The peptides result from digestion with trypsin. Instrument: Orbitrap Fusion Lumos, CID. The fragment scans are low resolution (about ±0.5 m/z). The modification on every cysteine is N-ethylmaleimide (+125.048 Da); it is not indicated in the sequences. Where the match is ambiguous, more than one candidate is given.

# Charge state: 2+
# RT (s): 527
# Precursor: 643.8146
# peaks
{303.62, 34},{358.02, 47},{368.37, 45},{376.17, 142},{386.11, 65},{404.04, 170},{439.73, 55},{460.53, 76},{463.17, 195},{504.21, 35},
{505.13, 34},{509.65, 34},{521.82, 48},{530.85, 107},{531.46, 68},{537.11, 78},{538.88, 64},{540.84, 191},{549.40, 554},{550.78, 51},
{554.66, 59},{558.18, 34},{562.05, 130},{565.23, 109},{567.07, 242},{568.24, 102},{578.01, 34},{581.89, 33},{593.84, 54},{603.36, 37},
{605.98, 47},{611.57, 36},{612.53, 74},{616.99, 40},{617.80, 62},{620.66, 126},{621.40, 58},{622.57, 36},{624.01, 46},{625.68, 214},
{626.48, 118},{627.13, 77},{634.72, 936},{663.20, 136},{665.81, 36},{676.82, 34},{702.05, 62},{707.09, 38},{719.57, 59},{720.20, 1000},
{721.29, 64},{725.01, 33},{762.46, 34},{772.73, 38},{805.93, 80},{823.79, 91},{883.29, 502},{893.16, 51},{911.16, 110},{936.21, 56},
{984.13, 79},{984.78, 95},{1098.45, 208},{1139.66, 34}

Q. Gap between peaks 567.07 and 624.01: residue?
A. gap=56.94; residue=glycine (G); residue mass=57.02

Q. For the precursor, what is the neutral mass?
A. In daltons, 1285.615, from (m/z − 1.00728) × 2.

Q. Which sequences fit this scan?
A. STNTYGTVSGTAK (prob. 99%)

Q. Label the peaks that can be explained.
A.
| m/z | ion |
|---|---|
| 720.20 | y8 |
| 634.72 | prec-H2O++ |
| 549.40 | y11++ |
| 883.29 | y9 |
| 567.07 | b5 |
| 1098.45 | y11 |
| 463.17 | y5 |
| 540.84 | y11-H2O++ |
| 404.04 | b4 |
| 376.17 | y4 |
| 663.20 | y7 |
| 562.05 | y6 |
| 911.16 | b9 |
| 568.24 | b5 isotope |
| 386.11 | b4-H2O |
| 721.29 | y8 isotope |
| 893.16 | b9-H2O |
| 358.02 | y4-H2O |
| 605.98 | b6-H2O |
| 624.01 | b6 |
| 707.09 | b7-H2O |
| 725.01 | b7 |

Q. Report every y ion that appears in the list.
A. y4, y5, y6, y7, y8, y9 and y11.

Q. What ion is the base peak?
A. At m/z 720.20: y8, corresponding to the last 8 residues (GTVSGTAK), charge 1+.

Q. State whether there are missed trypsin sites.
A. Zero missed sites.

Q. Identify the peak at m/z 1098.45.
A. That's y11 at m/z 1098.45, in other words the last 11 residues (NTYGTVSGTAK), charge 1+.